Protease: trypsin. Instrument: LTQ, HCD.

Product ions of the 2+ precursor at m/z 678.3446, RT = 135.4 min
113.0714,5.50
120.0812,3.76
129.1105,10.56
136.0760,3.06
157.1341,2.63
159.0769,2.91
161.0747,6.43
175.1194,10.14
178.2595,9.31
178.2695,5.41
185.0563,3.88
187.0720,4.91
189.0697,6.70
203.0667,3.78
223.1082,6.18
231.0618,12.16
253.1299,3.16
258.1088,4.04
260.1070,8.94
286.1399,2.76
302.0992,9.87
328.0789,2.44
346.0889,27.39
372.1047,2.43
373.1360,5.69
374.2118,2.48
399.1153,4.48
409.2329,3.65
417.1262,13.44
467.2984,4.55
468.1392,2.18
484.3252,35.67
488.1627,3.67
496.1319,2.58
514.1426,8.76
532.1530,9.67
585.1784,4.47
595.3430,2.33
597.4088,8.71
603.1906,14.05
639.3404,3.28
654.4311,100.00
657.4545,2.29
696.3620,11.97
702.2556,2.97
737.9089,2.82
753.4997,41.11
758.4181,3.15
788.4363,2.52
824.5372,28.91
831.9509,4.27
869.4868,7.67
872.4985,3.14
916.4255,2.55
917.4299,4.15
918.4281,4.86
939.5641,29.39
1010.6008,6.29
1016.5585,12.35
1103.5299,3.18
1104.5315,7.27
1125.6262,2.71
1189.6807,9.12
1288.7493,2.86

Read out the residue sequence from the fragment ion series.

Precursor: m/z 678.3446; charge: 2+; neutral mass: 1354.675 Da.

From the C-terminus, the y series, with water plus one proton (19.018) as its origin:
y1 175.1194: +156.1016 = R
y ion 484.3252: +309.2058 = a gap (residues unknown)
y ion 597.4088: +113.0836 = L/I
y ion 654.4311: +57.0223 = G
y ion 753.4997: +99.0686 = V
y ion 824.5372: +71.0375 = A
y ion 939.5641: +115.0269 = D
y ion 1010.6008: +71.0367 = A
y ion 1125.6262: +115.0254 = D
MH+ minus the last y ion: 230.06 = possibly D + D

b ladder, starting at 1.007 for a proton, read from the N-terminus:
b2 231.0618: +230.0545 = possibly D + D
b3 346.0889: +115.0271 = D
b4 417.1262: +71.0373 = A
b5 532.1530: +115.0268 = D
b6 603.1906: +71.0376 = A
b7 702.2556: +99.0650 = V

Putting the steps together: [230.0545]DADAVGL[309.2058]R. This is not a full sequence. Each L may be isoleucine.

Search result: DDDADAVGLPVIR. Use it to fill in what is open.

DD accounts for the 230.0545 gap (calc. 230.054).
PVI accounts for the 309.2058 gap (calc. 309.205).
The whole peptide comes to 1354.673 Da, against 1354.675 measured.

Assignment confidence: very high
Annotated peaks: {"int DA-CO": 159.0769, "y1": 175.1194, "int DA": 187.0720, "a2": 203.0667, "b2": 231.0618, "int ADA": 258.1088, "int DAV": 286.1399, "int DDA": 302.0992, "b3-H2O": 328.0789, "b3": 346.0889, "int DADA": 373.1360, "b4-H2O": 399.1153, "b4": 417.1262, "y4-NH3": 467.2984, "y4": 484.3252, "b5-H2O": 514.1426, "b5": 532.1530, "b6-H2O": 585.1784, "y5": 597.4088, "b6": 603.1906, "y6": 654.4311, "b7": 702.2556, "y7": 753.4997, "y8": 824.5372, "y9": 939.5641, "y10": 1010.6008, "y11": 1125.6262}